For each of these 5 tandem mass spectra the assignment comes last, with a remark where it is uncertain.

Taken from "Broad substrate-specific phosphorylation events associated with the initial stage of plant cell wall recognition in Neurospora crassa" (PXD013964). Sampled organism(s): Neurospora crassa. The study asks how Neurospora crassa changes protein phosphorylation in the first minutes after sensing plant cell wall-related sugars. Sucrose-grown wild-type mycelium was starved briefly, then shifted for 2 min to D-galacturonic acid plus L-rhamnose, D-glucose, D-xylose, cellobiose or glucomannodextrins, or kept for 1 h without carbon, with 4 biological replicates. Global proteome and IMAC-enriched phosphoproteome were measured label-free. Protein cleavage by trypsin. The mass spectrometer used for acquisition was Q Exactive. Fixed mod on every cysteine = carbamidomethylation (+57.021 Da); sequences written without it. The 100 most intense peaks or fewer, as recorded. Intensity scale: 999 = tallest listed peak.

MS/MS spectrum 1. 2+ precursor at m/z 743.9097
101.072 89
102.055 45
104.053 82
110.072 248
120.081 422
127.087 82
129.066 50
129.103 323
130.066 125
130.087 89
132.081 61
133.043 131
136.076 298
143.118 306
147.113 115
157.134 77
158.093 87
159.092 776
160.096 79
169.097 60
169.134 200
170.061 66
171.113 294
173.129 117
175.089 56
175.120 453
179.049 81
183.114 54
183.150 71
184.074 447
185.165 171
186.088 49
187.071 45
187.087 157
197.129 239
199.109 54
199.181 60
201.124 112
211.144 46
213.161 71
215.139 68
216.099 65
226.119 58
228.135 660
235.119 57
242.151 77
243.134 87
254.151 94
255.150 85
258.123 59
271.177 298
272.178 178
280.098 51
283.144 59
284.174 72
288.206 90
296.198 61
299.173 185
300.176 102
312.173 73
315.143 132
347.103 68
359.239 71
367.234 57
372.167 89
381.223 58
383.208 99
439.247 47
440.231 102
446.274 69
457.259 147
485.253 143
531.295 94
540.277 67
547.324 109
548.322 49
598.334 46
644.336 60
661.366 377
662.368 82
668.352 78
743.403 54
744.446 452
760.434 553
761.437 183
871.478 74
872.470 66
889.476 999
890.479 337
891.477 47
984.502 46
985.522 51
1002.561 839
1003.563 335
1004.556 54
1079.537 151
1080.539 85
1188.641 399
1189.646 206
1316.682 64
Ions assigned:
- y(8), 889.476
- y(9), 1002.561
- immonium W, 159.092
- b(3), 228.135
- y(7), 760.434
- y(1), 175.120
- y(10), 1188.641
- y(6), 661.366
- y(8) isotope, 890.479
- y(9) isotope, 1003.563
- a(2), 143.118
- y(2)-17, 271.177
- b(2), 171.113
- y(10) isotope, 1189.646
- b(4), 299.173
- y(7) isotope, 761.437
- a(5), 457.259
- b(5), 485.253
- y(5), 547.324
- y(2), 288.206
- int GA-28, 101.072
- y(1)-17, 158.093
- int LE, 243.134
- y(6) isotope, 662.368
- immonium W isotope, 160.096
- int LGA, 242.151
- y(3), 359.239
- y(4), 446.274
- int LE-28, 215.139
- int NT, 216.099
- y(6)-17, 644.336
- int AW, 258.123
- int GA, 129.066
- y(5) isotope, 548.322
- y(8) 2nd isotope, 891.477
- b(6), 598.334
- immonium E, 102.055
Leading candidate: GLGAWLEVNTSALR (good)
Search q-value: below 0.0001 | Measured neutral mass: 1485.805 Da

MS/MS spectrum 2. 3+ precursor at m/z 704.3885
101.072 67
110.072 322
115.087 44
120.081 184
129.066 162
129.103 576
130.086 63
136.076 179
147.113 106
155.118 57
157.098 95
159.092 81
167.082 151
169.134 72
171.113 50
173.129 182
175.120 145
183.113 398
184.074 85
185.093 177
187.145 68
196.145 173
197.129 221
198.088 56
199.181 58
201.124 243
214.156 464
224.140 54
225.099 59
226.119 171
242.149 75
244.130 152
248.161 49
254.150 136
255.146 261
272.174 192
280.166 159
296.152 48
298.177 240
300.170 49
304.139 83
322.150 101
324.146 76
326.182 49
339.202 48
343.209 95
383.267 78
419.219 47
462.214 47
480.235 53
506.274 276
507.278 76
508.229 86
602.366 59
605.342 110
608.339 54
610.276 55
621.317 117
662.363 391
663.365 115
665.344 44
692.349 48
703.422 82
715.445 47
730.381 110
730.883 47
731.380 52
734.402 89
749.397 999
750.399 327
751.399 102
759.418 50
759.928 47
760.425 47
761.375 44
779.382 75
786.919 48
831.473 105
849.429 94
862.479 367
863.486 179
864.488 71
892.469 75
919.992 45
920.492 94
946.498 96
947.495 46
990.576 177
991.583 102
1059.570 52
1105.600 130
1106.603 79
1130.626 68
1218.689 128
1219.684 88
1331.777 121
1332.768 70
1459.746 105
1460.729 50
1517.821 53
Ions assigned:
- y(1)-18, 129.103
- a(2), 214.156
- y(12)-17(2+), 621.317
- y(15)(2+), 730.381
- y(1), 147.113
- y(7), 831.473
- y(15), 1459.746
- y(8), 946.498
- b(2), 242.149
- y(10), 1130.626
- a(1), 101.072
- y(1)-17, 130.086
- b(2)-18, 224.140
- y(9), 1059.570
- y(15)(2+) 2nd isotope, 731.380
- y(2), 248.161
- b(3), 339.202
- y(16)(2+), 786.919
- y(15)(2+) isotope, 730.883
- y(8) isotope, 947.495
Leading candidate: QIPSLIGSGGAALDALRNETK (good)
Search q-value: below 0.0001 | Measured neutral mass: 2110.144 Da
Another precursor seems to contribute: LSAPSHWLLDKLSGVYAPR, 3+, precursor 704.05. Ions: y(1) 175.120, b(2) 201.124, y(2) 272.174, y(3) 343.209, y(4) 506.274, y(5) 605.342, y(6) 662.363, y(7) 749.397, b(7) 779.382, y(8) 862.479, b(8) 892.469, y(9) 990.576, y(10) 1105.600, y(11) 1218.689, y(12) 1331.777

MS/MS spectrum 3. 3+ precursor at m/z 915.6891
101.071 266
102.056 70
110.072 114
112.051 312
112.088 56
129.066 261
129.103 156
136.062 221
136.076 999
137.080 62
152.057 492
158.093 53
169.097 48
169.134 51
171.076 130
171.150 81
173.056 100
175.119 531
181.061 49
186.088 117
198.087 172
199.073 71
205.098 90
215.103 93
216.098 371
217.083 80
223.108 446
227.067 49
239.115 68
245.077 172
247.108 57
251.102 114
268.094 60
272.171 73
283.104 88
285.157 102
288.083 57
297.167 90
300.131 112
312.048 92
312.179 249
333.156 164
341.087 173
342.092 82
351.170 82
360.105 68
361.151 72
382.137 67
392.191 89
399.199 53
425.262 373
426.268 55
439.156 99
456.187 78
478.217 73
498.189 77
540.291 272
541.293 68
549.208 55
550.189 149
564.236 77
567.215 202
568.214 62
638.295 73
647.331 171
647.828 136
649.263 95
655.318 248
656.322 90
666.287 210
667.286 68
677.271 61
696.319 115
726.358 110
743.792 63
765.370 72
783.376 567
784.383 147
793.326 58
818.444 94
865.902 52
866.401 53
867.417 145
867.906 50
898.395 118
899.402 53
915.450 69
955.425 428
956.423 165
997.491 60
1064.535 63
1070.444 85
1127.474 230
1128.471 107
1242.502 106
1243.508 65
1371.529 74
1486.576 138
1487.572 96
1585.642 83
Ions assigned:
- immonium Y, 136.076
- y(7), 783.376
- y(1), 175.119
- int SY-28, 223.108
- y(9), 955.425
- y(3), 425.262
- b(3), 216.098
- y(4), 540.291
- a(2), 101.071
- b(2), 129.066
- y(2), 312.179
- y(5), 655.318
- y(11), 1127.474
- b(3)-18, 198.087
- int DE, 245.077
- y(9) isotope, 956.423
- y(7) isotope, 784.383
- y(14), 1486.576
- y(8), 898.395
- int GQ, 186.088
- int SY, 251.102
- immonium H, 110.072
- int NGQ, 300.131
- y(6), 726.358
- y(11) isotope, 1128.471
- y(12), 1242.502
- int GQV, 285.157
- int DG, 173.056
- y(14) isotope, 1487.572
- int VD, 215.103
- y(5) isotope, 656.322
- y(7)(2+), 392.191
- y(10), 1070.444
- y(15), 1585.642
- int DED-18, 342.092
- int DE-28, 217.083
- y(11)(2+), 564.236
- y(13), 1371.529
- y(5)-17, 638.295
- y(9)(2+), 478.217
- b(4)-18, 361.151
- y(7)-18, 765.370
- immonium E, 102.056
- int DED, 360.105
- y(4) isotope, 541.293
- y(12) isotope, 1243.508
- y(14)(2+), 743.792
- immonium Y isotope, 137.080
- y(13)-18(2+), 677.271
- y(15)(2+), 793.326
- int DGD, 288.083
- immonium R-17, 112.088
- y(3) isotope, 426.268
- y(8) isotope, 899.402
- int NGQV, 399.199
- y(1)-17, 158.093
- int DE-18, 227.067
Leading candidate: GASYSS(+79.97)ENGQVVDEDGDGDGADDLHR (fair) / GASYS(+79.97)SENGQVVDEDGDGDGADDLHR (speculative)
Too few site-determining ions to place the modification firmly.
Measured neutral mass: 2744.045 Da

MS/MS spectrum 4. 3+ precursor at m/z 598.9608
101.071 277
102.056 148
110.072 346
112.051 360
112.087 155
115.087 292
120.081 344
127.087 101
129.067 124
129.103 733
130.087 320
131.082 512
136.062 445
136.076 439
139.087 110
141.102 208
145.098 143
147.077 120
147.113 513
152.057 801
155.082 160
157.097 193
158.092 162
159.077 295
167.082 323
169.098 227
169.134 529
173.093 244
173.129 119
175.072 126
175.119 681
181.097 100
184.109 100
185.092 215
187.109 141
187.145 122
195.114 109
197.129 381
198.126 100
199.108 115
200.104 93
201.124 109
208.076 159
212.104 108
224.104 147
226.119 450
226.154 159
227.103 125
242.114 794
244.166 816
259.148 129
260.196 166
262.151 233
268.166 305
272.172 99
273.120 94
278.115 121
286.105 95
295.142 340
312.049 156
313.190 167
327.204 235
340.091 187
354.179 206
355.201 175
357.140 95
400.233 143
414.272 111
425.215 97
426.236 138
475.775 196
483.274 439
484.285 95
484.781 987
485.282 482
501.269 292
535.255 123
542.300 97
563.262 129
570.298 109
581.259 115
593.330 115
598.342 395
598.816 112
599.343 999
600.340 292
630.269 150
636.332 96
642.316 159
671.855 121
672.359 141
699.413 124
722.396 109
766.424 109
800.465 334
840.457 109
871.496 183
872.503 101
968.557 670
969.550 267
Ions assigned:
- y(9)(2+), 484.781
- b(3)-98, 242.114
- y(1)-18, 129.103
- y(9), 968.557
- y(1), 147.113
- a(2), 131.082
- y(9)(2+) isotope, 485.282
- y(7), 800.465
- y(1)-17, 130.087
- int PGL, 268.166
- b(2), 159.077
- y(9)-18(2+), 475.775
- b(3), 340.091
- y(8), 871.496
- b(4)-98, 355.201
- y(2), 260.196
- b(13)-98(2+), 642.316
- immonium R-17, 112.087
- immonium E, 102.056
- y(13)(2+) isotope, 672.359
- b(5)-98, 426.236
- y(6), 699.413
- y(13)(2+), 671.855
- y(4), 414.272
- y(8) isotope, 872.503
- y(10)(2+), 542.300
- y(12)(2+), 636.332
Leading candidate: SAT(+79.97)LATSDPATERPGLK (fair) / S(+79.97)ATLATSDPATERPGLK (speculative)
Too few site-determining ions to place the modification firmly.
Measured neutral mass: 1793.861 Da

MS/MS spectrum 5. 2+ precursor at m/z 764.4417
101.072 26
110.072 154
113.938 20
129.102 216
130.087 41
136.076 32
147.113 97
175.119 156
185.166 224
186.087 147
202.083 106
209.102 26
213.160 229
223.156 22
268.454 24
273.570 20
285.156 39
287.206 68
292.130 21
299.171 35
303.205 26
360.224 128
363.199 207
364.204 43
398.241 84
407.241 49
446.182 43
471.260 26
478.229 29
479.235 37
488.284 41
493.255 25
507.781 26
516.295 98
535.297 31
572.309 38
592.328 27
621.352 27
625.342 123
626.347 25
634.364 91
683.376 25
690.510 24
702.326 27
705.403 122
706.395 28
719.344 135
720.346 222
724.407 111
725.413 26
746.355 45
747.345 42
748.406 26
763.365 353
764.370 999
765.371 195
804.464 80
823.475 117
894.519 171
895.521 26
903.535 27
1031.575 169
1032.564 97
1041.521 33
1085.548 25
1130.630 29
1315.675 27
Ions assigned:
- b(2), 213.160
- a(2), 185.166
- y(1)-18, 129.102
- y(9), 894.519
- y(10), 1031.575
- immonium H, 110.072
- int GQ, 186.087
- y(4), 360.224
- y(6), 625.342
- b(7), 705.403
- y(8), 823.475
- y(7), 724.407
- y(10)(2+), 516.295
- y(1), 147.113
- b(6), 634.364
- b(4), 398.241
- b(8), 804.464
- int VHAV, 407.241
- y(5), 488.284
- y(1)-17, 130.087
- int GQV, 285.156
- int IGQ, 299.171
- y(11), 1130.630
- y(14)-17(2+), 706.395
- y(12)-17(2+), 621.352
- b(9), 903.535
- y(10)-17(2+), 507.781
- y(9) isotope, 895.521
- immonium Q, 101.072
- y(5)-17, 471.260
- int HA, 209.102
- y(7) isotope, 725.413
- y(3), 303.205
- y(6) isotope, 626.347
Leading candidate: VIGQVHAVVHQGGVK (firm)
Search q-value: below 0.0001 | Measured neutral mass: 1526.869 Da